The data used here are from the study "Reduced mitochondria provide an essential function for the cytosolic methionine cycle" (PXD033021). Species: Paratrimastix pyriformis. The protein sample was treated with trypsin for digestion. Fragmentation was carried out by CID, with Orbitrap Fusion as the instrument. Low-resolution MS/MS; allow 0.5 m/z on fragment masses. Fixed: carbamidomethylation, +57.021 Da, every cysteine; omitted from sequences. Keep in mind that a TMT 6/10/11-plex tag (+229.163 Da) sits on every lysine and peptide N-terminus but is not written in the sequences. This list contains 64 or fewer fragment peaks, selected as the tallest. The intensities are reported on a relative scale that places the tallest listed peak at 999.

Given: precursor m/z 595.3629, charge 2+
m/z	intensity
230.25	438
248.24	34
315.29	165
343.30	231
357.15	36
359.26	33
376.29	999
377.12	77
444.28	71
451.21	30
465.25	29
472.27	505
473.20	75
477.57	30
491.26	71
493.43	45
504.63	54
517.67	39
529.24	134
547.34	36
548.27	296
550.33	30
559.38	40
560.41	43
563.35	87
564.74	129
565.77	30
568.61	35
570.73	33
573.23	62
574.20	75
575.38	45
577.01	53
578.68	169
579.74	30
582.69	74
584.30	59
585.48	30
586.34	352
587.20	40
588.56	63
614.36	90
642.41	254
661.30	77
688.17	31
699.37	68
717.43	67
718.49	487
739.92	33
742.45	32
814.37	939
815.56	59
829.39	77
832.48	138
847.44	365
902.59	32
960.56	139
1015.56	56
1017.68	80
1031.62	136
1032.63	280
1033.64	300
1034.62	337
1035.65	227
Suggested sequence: IEGIGDK
How sure: 99%
Modified residues: only the fixed ones | Explained intensity: 58% | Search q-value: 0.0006 | Protein: Trehalase (PAPYR_6111, A0ABQ8UFV5) | Species: Paratrimastix pyriformis | Neutral mass: 1188.711 Da
Labelled peaks: a1+ at 315.29 | b1+ at 343.30 | y1-NH3+ at 359.26 | y1+ at 376.29 | y1+ 13C at 377.12 | a2+ at 444.28 | b2+ at 472.27 | y2+ at 491.26 | b3+ at 529.24 | y3+ at 548.27 | p-H2O++ at 586.34 | a4+ at 614.36 | b4+ at 642.41 | y4+ at 661.30 | b5+ at 699.37 | y5+ at 718.49 | b6+ at 814.37 | b6+ 13C at 815.56 | y6-H2O+ at 829.39 | y6+ at 847.44